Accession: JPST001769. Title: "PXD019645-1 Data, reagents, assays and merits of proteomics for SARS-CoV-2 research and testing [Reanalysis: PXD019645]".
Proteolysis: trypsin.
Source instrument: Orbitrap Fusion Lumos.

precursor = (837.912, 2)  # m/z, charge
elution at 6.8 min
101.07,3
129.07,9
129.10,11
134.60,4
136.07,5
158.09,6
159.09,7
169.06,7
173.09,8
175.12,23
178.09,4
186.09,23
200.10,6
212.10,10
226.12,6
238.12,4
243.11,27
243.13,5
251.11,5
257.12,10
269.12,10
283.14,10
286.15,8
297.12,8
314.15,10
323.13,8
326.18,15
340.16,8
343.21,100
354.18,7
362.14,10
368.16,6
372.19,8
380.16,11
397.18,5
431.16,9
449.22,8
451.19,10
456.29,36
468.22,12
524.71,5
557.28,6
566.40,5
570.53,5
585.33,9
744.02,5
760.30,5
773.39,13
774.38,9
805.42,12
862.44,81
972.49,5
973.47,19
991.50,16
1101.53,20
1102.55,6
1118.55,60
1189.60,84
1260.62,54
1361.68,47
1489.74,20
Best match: GQGATAAQQGGYEIPAR (secure)
Molecular formula: C70H111N23O25
Calculated monoisotopic mass: 1673.8121 Da
Matched intensity: 77%
Bonds covered: 12 of 16
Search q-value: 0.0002
Measured neutral mass: 1673.809 Da
Order not fixed by the main ion series: G1-Q2, G11-Y12, P15-A16
Annotated peaks: 101.07 imm. Q | 129.07 internal GA | 136.07 imm. Y | 158.09 a2 | 169.06 b2-NH3 | 173.09 internal AT | 175.12 y1 | 186.09 b2 | 200.10 internal AQ | 243.11 b3 | 243.13 internal EI | 257.12 internal QQ | 286.15 a4 | 297.12 b4-NH3 | 314.15 b4 | 326.18 y3-NH3 | 343.21 y3 | 397.18 b5-H2O | 456.29 y4 | 468.22 b6-H2O | 557.28 b7 | 585.33 y5 | 805.42 y7 | 862.44 y8 | 972.49 y9-H2O | 973.47 y9-NH3 | 1101.53 y10-NH3 | 1118.55 y10 | 1189.60 y11 | 1260.62 y12 | 1361.68 y13 | 1489.74 y15